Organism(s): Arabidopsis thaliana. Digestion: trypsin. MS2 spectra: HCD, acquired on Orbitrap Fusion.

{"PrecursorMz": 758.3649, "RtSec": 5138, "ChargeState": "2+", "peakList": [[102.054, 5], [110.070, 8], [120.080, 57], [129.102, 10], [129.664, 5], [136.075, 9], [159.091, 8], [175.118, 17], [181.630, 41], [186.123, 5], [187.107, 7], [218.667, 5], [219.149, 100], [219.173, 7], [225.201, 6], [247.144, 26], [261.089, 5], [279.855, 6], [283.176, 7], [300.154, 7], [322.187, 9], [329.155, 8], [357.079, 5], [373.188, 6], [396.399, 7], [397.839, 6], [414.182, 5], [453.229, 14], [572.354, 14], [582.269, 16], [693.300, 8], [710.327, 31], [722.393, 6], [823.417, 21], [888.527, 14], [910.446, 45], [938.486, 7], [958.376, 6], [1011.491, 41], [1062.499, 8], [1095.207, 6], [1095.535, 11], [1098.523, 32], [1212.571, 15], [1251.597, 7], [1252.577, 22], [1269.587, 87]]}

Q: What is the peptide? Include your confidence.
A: FVGNSTSIQEMFR, probability 0.99

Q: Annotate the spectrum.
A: a2 = 219.15 | y11 = 1269.59 | immonium F = 120.08 | y7 = 910.45 | y8 = 1011.49 | y9 = 1098.52 | y5 = 710.33 | b2 = 247.14 | y6 = 823.42 | y1 = 175.12 | y4 = 582.27 | y10 = 1212.57 | y3 = 453.23 | y2 = 322.19 | y5-NH3 = 693.30 | internal EM = 261.09 | immonium E = 102.05

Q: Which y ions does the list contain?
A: y1, y2, y3, y4, y5, y6, y7, y8, y9, y10 and y11.

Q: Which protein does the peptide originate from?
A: Tubulin beta-5 chain (TUBB5, P29513), residues 368 to 380; number of other genes with the same peptide: 3.

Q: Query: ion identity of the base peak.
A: m/z: 219.149 | Ion: a2 | Description: the first 2 residues (FV), charge 1+, minus CO